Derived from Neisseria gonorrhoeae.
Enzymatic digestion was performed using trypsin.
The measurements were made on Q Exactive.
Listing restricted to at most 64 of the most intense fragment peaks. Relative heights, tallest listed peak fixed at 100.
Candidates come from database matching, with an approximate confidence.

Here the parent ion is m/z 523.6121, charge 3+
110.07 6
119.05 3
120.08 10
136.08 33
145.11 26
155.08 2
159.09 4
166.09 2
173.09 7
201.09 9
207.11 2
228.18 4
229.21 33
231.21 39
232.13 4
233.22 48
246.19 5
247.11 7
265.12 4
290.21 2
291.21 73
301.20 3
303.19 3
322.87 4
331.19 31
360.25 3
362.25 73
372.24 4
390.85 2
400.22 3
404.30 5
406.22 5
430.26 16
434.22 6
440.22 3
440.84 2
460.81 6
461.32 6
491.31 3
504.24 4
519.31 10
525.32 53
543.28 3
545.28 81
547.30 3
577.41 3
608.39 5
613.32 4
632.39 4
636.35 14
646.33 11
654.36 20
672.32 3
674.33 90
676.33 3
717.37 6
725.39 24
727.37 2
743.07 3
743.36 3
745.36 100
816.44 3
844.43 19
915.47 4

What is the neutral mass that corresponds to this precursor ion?
A neutral mass of 1567.814 Da follows from (m/z − 1.00728) × 3.

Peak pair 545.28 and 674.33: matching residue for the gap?
For a gap of 129.05, the match is glutamate (E), with residue mass 129.04.

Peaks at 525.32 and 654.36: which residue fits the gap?
The observed gap, 129.04, agrees with the residue mass of glutamate (E), 129.04.

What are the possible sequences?
(itraq4)-WVDEAVAEYAK(itraq4)
Probability: 0.99
Other contenders: none close

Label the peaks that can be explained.
136.08 (imm(Y)), 145.11 (cleaved tag), 159.09 (imm(W)), 173.09 (internal EA-CO), 201.09 (internal EA), 291.21 (y_1), 303.19 (a_1), 331.19 (b_1), 362.25 (y_2), 430.26 (b_2), 525.32 (y_3), 545.28 (b_3), 636.35 (y_4-H2O), 646.33 (a_4), 654.36 (y_4), 674.33 (b_4), 717.37 (a_5), 725.39 (y_5), 745.36 (b_5), 816.44 (a_6), 844.43 (b_6), 915.47 (b_7)

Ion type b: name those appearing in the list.
b1, b2, b3, b4, b5, b6 and b7.

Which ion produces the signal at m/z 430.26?
At m/z 430.26 the ion is b_2, which denotes the first 2 residues (WV), charge 1+.